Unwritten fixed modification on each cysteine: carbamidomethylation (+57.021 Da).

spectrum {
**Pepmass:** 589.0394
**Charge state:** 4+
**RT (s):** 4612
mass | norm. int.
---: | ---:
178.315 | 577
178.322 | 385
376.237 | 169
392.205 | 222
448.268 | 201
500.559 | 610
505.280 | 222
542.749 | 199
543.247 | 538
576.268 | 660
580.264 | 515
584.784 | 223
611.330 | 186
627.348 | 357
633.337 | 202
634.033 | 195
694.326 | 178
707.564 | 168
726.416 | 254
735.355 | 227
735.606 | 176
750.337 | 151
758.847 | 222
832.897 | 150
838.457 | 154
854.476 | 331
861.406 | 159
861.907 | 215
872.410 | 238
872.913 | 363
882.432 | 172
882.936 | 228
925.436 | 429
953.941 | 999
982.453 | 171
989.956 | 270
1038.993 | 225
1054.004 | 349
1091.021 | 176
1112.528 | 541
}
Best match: VMKEQGTHEGCIEQVYGLFK [confident, 99%]
Modifications: only the fixed ones
Calculated monoisotopic mass: 2352.1242 Da
Mass error: +1.8 ppm
Matched intensity: 73%
Cleavages seen: 13 of 19
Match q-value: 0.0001
Peak annotations: 627.348: y5 | 726.416: y6 | 854.476: y7 | 448.268: z4 | 611.330: z5 | 838.457: z7 | 832.897: z14++ | 861.406: z15++ | 925.436: z16++ | 989.956: z17++ | 1054.004: z18++ | 750.337: b13++ | 500.559: b13+++ | 543.247: b14+++ | 576.268: b15+++ | 376.237: c3 | 505.280: c4 | 633.337: c5 | 694.326: c12++ | 758.847: c13++ | 872.410: c15++ | 953.941: c16++ | 982.453: c17++ | 1038.993: c18++ | 1112.528: c19++ | 584.784: p-NH3++++ | 861.907: z15++ isotope | 872.913: c15++ isotope

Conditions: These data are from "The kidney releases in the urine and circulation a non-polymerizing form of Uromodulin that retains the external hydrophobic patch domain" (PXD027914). Sample conditions: organism: Homo sapiens; method: Orbitrap Fusion Lumos, trypsin digest, EThcD. Peptides were generated by digestion with trypsin. Acquired with EThcD fragmentation.